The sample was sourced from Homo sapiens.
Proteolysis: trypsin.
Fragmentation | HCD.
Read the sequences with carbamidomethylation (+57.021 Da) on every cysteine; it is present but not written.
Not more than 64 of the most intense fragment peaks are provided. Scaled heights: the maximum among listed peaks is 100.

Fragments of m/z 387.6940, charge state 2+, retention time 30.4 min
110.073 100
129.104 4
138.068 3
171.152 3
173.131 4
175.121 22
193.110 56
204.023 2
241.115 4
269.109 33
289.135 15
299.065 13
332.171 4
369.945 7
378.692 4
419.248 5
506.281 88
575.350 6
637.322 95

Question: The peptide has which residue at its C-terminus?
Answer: The residue is arginine (R).

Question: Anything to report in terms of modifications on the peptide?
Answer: The answer is no.

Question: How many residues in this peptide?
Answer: A total of 6 residues.

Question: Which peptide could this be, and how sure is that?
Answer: HMSIMR
Match confidence: 95%
Alternative assignments: none

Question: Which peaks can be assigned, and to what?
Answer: imm(H) 110.07; y1+ 175.12; a2+ 241.12; b2+ 269.11; y2-NH3+ 289.14; precursor-H2O++ 378.69; y3+ 419.25; y4+ 506.28; y5+ 637.32

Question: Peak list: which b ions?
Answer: b2.

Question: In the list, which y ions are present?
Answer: y1, y3, y4 and y5.